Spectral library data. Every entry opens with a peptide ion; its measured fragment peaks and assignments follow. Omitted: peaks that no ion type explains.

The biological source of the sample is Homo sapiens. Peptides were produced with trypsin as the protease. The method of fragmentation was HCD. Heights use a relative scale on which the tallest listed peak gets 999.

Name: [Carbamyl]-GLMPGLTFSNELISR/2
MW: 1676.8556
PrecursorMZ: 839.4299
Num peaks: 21
186.123 66 a2
214.118 636 b2
262.151 97 y2
268.165 107 internal PGL
317.163 27 a3
345.158 131 b3
369.212 74 internal PGLT
375.234 41 y3
612.316 22 b6
617.357 24 y5
658.352 117 y12-H2O^2
667.357 791 y12^2
731.401 55 y6
732.877 81 y13^2
818.434 172 y7
965.503 242 y8
1066.550 365 y9
1179.627 65 y10
1236.654 103 y11
1315.707 37 y12-H2O
1333.708 999 y12
Match confidence: 0.99

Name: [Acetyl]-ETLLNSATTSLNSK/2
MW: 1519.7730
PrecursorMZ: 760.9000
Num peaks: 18
129.103 634 y1-H2O
147.113 330 y1
199.180 186 internal LL-CO
201.123 337 internal SL
227.174 195 internal LL
255.097 786 b2-H2O
273.108 411 b2
348.186 186 y3
368.182 727 b3-H2O
386.194 438 b3
548.305 268 y5
649.354 281 y6
750.392 327 y7
821.440 336 y8
908.470 612 y9
1005.486 216 y10-NH3
1022.508 999 y10
1135.600 489 y11
Match confidence: 0.90

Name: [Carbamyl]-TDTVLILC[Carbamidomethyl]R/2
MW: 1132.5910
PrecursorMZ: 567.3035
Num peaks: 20
189.086 52 internal DT-CO
199.070 37 internal DT-H2O
217.081 59 internal DT
242.076 105 b2-H2O
260.087 32 b2
318.124 70 y2-NH3
333.139 46 a3
335.148 131 y2
343.124 495 b3-H2O
361.134 187 b3
431.207 33 y3-NH3
442.192 301 b4-H2O
448.232 276 y3
460.202 143 b4
561.316 415 y4
573.287 76 b5
674.400 999 y5
773.468 224 y6
874.515 101 y7
989.543 112 y8
Match confidence: 0.99

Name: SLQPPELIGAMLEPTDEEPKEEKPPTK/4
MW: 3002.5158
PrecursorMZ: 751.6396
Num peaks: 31
173.129 297 a2
201.124 160 b2
227.103 49 internal PE
243.134 62 internal EL
324.156 76 internal PPE
329.183 132 b3
340.187 51 internal PEL
437.240 96 internal PPEL
442.267 293 y4
527.301 86 y9^2
542.275 124 y14^3
550.325 112 internal PPELI
570.365 50 y5
572.220 86 internal PTDEE
656.348 55 y11^2
764.383 48 y13^2
764.884 50 y13^2 iso1
765.414 144 b7
803.906 102 y14-H2O^2
812.909 999 y14^2
868.426 206 y15-H2O^2
877.431 241 y15^2
892.459 452 y24^3
933.973 254 y16^2
999.494 100 y17^2
1006.560 141 b10
1053.596 201 y9
1063.526 133 y19^2
1120.576 46 b11-NH3
1137.598 75 b11
1624.824 56 y14
Match confidence: 0.99

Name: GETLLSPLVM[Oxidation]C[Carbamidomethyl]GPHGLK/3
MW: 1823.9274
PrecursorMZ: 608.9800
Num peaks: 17
110.072 641 H immonium
129.103 659 y1-H2O
130.087 269 y1-NH3
147.113 818 y1
159.077 809 a2
187.072 999 b2
270.110 728 b3-H2O
288.119 694 b3
298.177 294 internal LSP
310.212 310 internal PLV
317.221 291 y3
383.193 285 b4-H2O
768.383 382 y7
851.421 343 y8-CH4SO
915.425 510 y8
1014.486 363 y9
1127.576 315 y10
Match confidence: 0.90